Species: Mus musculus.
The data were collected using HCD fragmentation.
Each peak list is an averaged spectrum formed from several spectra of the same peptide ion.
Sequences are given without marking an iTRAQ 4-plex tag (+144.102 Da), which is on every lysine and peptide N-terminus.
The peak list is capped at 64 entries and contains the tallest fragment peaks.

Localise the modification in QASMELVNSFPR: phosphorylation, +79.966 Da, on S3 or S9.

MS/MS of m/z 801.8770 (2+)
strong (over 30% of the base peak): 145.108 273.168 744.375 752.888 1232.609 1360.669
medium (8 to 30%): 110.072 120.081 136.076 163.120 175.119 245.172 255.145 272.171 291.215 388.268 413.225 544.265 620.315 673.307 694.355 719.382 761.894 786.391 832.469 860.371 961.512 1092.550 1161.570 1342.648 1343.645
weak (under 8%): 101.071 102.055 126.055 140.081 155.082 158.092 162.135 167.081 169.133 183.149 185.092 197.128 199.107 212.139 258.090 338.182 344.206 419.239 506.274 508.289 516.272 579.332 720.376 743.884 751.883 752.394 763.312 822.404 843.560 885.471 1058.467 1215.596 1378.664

S3 carries the modification: QAS(ph)MELVNSFPR. Evidence: y6 at 719.382, y7 at 832.469 and y9 at 1092.550. Fits S3. Does not fit S9.

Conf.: 99%
Matched peaks: 175.119 [y1], 272.171 [y2], 419.239 [y3], 506.274 [y4], 620.315 [y5], 719.382 [y6], 832.469 [y7], 961.512 [y8], 1092.550 [y9], 273.168 [b1], 344.206 [b2], 158.092 [y1-NH3], 255.145 [y2-NH3], 1161.570 [y10-H3PO4], 1232.609 [y11-H3PO4], 413.225 [b3-H3PO4], 544.265 [b4-H3PO4], 673.307 [b5-H3PO4], 786.391 [b6-H3PO4], 885.471 [b7-H3PO4], 245.172 [a1], 752.888 [p-H3PO4++], 101.071 [immonium Q], 102.055 [immonium E], 120.081 [immonium F], 145.108 [whole tag], 720.376 [y6 isotope]